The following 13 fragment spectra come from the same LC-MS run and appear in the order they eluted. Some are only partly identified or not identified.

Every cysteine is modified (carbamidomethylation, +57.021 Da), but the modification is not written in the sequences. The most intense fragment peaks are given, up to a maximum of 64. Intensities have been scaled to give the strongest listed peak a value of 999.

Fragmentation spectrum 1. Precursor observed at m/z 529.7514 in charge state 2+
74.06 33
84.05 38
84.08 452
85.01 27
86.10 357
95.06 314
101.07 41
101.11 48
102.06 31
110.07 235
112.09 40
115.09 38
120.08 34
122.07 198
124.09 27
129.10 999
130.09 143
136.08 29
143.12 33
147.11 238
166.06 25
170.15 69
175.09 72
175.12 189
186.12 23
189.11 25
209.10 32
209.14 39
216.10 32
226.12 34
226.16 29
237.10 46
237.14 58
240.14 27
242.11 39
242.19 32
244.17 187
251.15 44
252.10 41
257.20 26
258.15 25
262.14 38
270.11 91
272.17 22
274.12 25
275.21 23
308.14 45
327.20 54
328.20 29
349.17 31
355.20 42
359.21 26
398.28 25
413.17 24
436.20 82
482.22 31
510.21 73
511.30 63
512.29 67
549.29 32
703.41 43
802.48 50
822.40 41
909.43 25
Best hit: (+27.99)-HSAWISSDK [low] / (+27.99)-HASWISSDK [very low]
Labelled peaks under the best match:
mz,ion
129.10,y1-H2O
84.08,imm. K-NH3
86.10,imm. L/I
147.11,y1
110.07,imm. H
130.09,y1-NH3
436.20,y4
510.21,b4
101.11,imm. K
262.14,y2
549.29,y5
482.22,a4
349.17,y3
166.06,b1

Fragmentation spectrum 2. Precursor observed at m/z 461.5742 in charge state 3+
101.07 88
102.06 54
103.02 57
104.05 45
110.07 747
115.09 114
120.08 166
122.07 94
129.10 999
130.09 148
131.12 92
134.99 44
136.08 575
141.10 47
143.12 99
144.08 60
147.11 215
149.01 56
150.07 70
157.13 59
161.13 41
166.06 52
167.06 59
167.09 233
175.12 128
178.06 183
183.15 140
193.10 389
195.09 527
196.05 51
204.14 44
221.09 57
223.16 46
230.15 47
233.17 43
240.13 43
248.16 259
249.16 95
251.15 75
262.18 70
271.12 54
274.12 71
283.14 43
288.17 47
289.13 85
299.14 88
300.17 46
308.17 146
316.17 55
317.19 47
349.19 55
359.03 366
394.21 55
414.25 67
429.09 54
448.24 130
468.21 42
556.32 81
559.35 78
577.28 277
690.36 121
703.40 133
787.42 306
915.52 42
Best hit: GHLCKPIEMQR(+14.02) [very low]
Labelled peaks:
mz,ion
110.07,imm. H
195.09,b2
787.42,y6
577.28,y4
167.09,a2
308.17,b3
448.24,y3
690.36,y5
101.07,imm. Q
394.21,y6 2+
102.06,imm. E
317.19,y2
300.17,y2-NH3
104.05,imm. M
468.21,b4
915.52,y7

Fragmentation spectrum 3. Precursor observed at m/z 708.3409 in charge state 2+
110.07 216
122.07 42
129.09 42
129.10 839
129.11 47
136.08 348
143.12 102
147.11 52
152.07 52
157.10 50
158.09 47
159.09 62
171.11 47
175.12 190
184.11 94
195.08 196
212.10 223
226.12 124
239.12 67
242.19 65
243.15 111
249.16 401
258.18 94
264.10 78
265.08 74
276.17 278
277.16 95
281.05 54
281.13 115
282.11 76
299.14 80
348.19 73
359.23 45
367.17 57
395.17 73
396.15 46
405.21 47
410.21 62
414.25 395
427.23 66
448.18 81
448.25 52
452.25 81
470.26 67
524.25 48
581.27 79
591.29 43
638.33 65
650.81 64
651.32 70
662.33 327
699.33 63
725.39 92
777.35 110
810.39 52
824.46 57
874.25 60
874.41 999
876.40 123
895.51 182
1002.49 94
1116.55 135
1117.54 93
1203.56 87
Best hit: NPSNKPDAWETR via the M+1 peak [high]
Labelled peaks:
mz,ion
874.41,y7
662.33,y5
276.17,y2
212.10,b2
195.08,b2-NH3
175.12,y1
1116.55,y9
281.13,b3-H2O
243.15,int. NK
777.35,y6
184.11,a2
1002.49,y8
1203.56,y10
299.14,b3
282.11,b3-NH3
395.17,b4-H2O
651.32,y11 2+ M+1
427.23,int. PSNK
638.33,b6
650.81,y11 2+
699.33,precursor-NH3 2+
159.09,imm. W
524.25,b5-NH3
158.09,y1-NH3
405.21,y3
396.15,b4-NH3
591.29,y4

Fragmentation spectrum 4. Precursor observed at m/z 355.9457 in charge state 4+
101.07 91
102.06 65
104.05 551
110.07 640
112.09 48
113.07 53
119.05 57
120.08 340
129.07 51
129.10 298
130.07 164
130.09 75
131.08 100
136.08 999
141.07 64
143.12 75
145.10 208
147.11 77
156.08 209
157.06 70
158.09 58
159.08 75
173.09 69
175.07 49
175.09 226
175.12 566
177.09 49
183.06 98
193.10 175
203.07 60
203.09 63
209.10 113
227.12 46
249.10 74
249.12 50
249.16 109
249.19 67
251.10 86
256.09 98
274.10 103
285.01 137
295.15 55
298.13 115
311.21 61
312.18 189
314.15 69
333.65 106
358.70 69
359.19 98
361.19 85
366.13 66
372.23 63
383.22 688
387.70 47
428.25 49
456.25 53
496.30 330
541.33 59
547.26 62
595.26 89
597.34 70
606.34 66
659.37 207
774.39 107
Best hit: LKELGITAGSHSAH [medium]
Labelled peaks:
mz,ion
110.07,imm. H
156.08,y1
298.13,y6 2+
209.10,y2-H2O
333.65,y7 2+
595.26,y6
314.15,y3
102.06,imm. E
541.33,b5
227.12,y2

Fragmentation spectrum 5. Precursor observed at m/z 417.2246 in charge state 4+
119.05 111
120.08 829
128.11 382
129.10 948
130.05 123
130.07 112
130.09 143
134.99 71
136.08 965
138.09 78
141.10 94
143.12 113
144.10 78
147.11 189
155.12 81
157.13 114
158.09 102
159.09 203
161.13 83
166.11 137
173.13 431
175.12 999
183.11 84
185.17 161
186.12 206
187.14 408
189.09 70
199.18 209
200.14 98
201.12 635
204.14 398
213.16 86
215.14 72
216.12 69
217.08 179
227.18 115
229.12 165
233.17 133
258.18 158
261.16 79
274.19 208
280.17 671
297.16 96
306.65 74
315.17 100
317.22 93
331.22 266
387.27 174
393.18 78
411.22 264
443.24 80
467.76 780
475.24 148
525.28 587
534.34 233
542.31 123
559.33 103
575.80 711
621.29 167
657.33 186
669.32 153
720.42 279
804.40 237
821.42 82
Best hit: KGEEGEEGKWFLVR via the M+2 peak [fairly high]
Labelled peaks:
mz,ion
175.12,y1
120.08,imm. F
720.42,y5
534.34,y4
274.19,y2
186.12,b2
159.09,imm. W
387.27,y3
158.09,y1-NH3
315.17,b3
297.16,b3-H2O

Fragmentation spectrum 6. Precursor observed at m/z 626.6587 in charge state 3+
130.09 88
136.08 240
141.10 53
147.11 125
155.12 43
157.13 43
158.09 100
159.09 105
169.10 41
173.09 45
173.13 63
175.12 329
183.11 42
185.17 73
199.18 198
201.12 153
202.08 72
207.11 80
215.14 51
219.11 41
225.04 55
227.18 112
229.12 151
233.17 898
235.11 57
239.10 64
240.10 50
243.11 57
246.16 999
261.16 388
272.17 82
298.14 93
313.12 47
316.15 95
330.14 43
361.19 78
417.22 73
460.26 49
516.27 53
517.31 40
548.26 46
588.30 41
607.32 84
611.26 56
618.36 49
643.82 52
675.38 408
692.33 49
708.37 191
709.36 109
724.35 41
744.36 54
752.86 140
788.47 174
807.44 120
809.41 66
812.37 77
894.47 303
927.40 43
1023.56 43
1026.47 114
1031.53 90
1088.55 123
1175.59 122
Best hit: LFISNQSGHSVTFVDAR [high]
Labelled peaks:
mz,ion
246.16,y2
233.17,a2
261.16,b2
175.12,y1
894.47,y8
708.37,y6
201.12,int. IS
752.86,y14 2+
1088.55,y10
1175.59,y11
807.44,y7
158.09,y1-NH3
1031.53,y9
607.32,y5
361.19,y3
202.08,int. SN
809.41,y15 2+
173.13,int. IS-CO
243.11,int. NQ
744.36,y14-NH3 2+
516.27,y9 2+
643.82,y12-NH3 2+
460.26,y4
330.14,int. SNQ
183.11,int. IS-H2O
588.30,y11 2+

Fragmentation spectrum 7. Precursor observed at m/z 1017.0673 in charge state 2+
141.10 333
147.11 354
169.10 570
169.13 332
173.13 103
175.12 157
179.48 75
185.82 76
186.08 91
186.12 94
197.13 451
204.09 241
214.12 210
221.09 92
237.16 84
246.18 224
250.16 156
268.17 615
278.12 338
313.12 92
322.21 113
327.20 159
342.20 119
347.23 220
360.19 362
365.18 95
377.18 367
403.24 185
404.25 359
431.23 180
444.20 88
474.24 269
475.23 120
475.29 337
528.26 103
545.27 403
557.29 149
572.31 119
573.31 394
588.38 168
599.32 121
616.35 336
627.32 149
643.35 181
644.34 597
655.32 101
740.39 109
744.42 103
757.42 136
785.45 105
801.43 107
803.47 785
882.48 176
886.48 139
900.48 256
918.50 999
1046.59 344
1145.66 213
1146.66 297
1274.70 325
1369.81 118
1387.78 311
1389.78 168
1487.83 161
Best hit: APVYNVIEVKN(+0.98)GGTIAGTVK via the M+2 peak [fairly high]
Labelled peaks:
mz,ion
918.50,y10
803.47,y9
268.17,b3
644.34,b6
169.10,b2
197.13,int. PV
545.27,b5
377.18,int. VYN
360.19,int. PVY
404.25,y4
147.11,y1
1046.59,y11
278.12,int. YN
475.29,y5
616.35,a6
141.10,a2
169.13,int. PV-CO
1274.70,y13
1387.78,y14
1146.66,y12 M+1
474.24,int. PVYN
900.48,y10-H2O
246.18,y2
347.23,y3
1145.66,y12
214.12,int. NV
403.24,a4
643.35,b12 2+
431.23,b4
882.48,y17 2+
588.38,y6
250.16,b3-H2O
627.32,b6-NH3
886.48,b8
757.42,b7
342.20,int. VIE
740.39,b7-NH3
785.45,y9-H2O
528.26,b5-NH3
186.12,int. NV-CO

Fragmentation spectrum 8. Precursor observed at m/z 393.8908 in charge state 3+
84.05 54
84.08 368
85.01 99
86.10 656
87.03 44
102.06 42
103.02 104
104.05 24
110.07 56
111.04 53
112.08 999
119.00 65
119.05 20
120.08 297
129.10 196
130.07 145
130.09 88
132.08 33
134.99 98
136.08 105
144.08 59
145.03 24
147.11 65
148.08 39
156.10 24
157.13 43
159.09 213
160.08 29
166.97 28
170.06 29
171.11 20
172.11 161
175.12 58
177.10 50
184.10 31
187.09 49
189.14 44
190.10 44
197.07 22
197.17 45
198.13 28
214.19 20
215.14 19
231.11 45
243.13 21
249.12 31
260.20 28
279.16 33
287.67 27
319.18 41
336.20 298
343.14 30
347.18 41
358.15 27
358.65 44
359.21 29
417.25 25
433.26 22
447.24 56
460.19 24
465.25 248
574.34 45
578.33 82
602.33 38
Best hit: KISSWLEFR(+14.02) [fairly high]
Labelled peaks:
mz,ion
86.10,imm. L/I
84.08,imm. K-NH3
336.20,y2
120.08,imm. F
465.25,y3
159.09,imm. W
172.11,y1-NH3
578.33,y4
447.24,y3-H2O
84.05,imm. E-H2O
574.34,a5
189.14,y1
102.06,imm. E
319.18,y2-NH3
602.33,b5
214.19,a2

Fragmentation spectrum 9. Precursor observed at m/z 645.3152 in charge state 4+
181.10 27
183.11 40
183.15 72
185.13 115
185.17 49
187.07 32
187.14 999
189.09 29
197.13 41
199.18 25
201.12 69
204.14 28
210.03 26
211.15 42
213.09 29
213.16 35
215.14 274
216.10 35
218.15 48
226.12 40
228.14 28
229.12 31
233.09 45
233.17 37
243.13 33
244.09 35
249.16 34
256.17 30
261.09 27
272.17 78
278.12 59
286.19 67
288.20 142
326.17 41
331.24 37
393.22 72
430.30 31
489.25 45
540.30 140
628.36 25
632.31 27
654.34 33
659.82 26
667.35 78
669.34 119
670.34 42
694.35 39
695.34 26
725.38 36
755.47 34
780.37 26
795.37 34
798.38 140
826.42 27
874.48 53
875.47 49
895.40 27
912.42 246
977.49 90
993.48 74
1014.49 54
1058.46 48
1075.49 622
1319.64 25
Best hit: STPLLGHEGPFGEQ(+0.98)LGMTAHNDIR [medium] / STPLLGHEGPFGEQLGMTAHNDIR via the M+1 peak [very low]
Labelled peaks under the best match:
mz,ion
288.20,y2
1014.49,y9
725.38,y6
795.37,y14 2+
654.34,y5
189.09,b2
826.42,y7

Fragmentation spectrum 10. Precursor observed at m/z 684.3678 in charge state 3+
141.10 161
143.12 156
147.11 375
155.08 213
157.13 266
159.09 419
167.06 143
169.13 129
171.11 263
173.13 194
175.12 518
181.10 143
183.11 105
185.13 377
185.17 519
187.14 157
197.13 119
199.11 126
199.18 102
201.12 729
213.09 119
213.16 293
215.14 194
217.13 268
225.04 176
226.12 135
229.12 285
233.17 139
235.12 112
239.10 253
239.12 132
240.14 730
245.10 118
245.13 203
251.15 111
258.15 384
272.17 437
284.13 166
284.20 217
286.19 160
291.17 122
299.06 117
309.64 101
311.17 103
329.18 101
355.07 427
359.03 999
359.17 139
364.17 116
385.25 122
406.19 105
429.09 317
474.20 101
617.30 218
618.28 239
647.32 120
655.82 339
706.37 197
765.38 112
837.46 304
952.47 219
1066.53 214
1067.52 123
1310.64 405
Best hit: GSLVALVTPFNN(+0.98)GQVDYKK [fairly high]
Labelled peaks:
mz,ion
240.14,b3-H2O
1310.64,y11
258.15,b3
147.11,y1
655.82,y11 2+
837.46,y7
952.47,y8
284.20,int. LVA
359.17,int. PFN
385.25,int. ALVT
474.20,int. PFNN(+0.98)

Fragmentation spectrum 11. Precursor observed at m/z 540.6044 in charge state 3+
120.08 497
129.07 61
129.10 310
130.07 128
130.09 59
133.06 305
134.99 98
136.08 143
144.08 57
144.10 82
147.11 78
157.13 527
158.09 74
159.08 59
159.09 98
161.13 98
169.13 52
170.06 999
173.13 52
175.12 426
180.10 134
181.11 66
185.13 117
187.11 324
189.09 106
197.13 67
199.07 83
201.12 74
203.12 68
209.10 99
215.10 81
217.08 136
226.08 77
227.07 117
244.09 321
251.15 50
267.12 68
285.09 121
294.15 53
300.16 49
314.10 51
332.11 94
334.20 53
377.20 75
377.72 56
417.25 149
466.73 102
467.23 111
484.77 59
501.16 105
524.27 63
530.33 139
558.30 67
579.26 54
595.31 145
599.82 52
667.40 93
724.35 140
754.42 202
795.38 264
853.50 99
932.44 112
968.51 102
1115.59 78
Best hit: DQIM(+15.99)FDVSHILER via the M+1 peak [high]
Labelled peaks:
mz,ion
120.08,imm. F
175.12,y1
244.09,b2
754.42,y6
417.25,y3
530.33,y4
227.07,b2-NH3
853.50,y7
667.40,y5
1115.59,y9
226.08,b2-H2O
158.09,y1-NH3
558.30,y9 2+
484.77,y8 2+
377.72,y6 2+
334.20,y5 2+

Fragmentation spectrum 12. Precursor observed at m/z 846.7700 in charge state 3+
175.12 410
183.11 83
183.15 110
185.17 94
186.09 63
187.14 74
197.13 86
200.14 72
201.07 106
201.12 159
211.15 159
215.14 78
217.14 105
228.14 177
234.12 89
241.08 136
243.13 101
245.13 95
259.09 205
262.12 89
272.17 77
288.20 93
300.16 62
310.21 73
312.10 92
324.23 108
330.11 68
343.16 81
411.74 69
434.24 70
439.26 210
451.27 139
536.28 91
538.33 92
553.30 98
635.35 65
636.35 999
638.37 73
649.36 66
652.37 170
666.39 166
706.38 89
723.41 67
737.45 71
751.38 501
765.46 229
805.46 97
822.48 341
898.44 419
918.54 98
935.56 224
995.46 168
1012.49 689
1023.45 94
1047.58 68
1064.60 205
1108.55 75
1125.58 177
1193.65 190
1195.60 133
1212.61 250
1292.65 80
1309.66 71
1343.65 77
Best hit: VPLLDNIGIEEMSLNFDGQYLR via the M+2 peak [high]
Labelled peaks:
mz,ion
636.35,y5
1012.49,y8
751.38,y6
898.44,y7
175.12,y1
822.48,b8
1212.61,y10
765.46,b7
935.56,b9
439.26,int. PLLD
1064.60,b10
259.09,int. EE
1193.65,b11
1125.58,y9
228.14,int. NI
652.37,b6
995.46,y8-NH3
666.39,int. PLLDNI
201.12,int. SL
211.15,int. PL
451.27,y3
241.08,int. EE-H2O
183.15,int. PL-CO
324.23,int. PLL
243.13,int. IE
918.54,b9-NH3
553.30,int. PLLDN
805.46,b8-NH3
288.20,y2
538.33,b5
262.12,int. NF
234.12,int. NF-CO
197.13,b2
183.11,int. SL-H2O
343.16,int. LDN
215.14,int. IE-CO
1343.65,y11
1108.55,y9-NH3
310.21,b3
200.14,int. NI-CO
737.45,a7
434.24,y3-NH3
1047.58,b10-NH3
635.35,b6-NH3
186.09,int. GQ
300.16,int. GIE

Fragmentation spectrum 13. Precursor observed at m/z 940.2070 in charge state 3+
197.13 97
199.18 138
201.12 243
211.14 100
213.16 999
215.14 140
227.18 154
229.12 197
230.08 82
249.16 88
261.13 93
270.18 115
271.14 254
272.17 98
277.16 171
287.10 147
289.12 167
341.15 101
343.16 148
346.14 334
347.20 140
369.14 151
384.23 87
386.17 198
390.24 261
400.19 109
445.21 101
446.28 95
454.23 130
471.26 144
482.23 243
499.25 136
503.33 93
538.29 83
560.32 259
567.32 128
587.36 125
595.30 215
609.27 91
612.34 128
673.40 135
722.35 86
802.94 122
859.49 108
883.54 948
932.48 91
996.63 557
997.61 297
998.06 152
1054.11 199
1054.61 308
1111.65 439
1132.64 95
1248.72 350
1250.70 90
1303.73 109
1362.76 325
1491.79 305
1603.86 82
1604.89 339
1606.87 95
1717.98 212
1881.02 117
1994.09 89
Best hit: LVLDNGVILYLLENHDLPIINVTAR via the M+1 peak [high]
Labelled peaks:
mz,ion
213.16,b2
883.54,y8
996.63,y9
1111.65,y10
1248.72,y11
1604.89,y14
1362.76,y12
1054.61,y18 2+ M+1
1491.79,y13
390.24,int. ILY
560.32,y5
271.14,int. NGV
201.12,int. VT
595.30,b6-NH3
1717.98,y15
1054.11,y18 2+
386.17,int. DNGV
229.12,int. LD
277.16,int. LY
227.18,int. IL
343.16,int. LDN
287.10,int. DNG
347.20,y3
199.18,int. IL-CO
673.40,y6
612.34,b6
802.94,y14 2+
1881.02,y16
270.18,int. GVI
400.19,int. LDNG
859.49,y15 2+
211.14,int. LP
446.28,y4
503.33,int. ILYL
1994.09,y17
249.16,int. LY-CO
384.23,int. NGVI
538.29,b5-NH3
230.08,int. DN

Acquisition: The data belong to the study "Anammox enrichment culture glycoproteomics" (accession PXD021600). Species listed for the study: Candidatus Kuenenia stuttgartensis and Candidatus Brocadia sapporoensis. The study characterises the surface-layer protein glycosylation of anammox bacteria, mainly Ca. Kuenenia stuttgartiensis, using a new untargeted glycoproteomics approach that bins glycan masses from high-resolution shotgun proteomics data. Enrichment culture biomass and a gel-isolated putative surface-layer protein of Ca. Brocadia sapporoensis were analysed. Experimental condition: material: enrichment culture biomass. The proteins had been digested by trypsin. Setup: Q Exactive, HCD.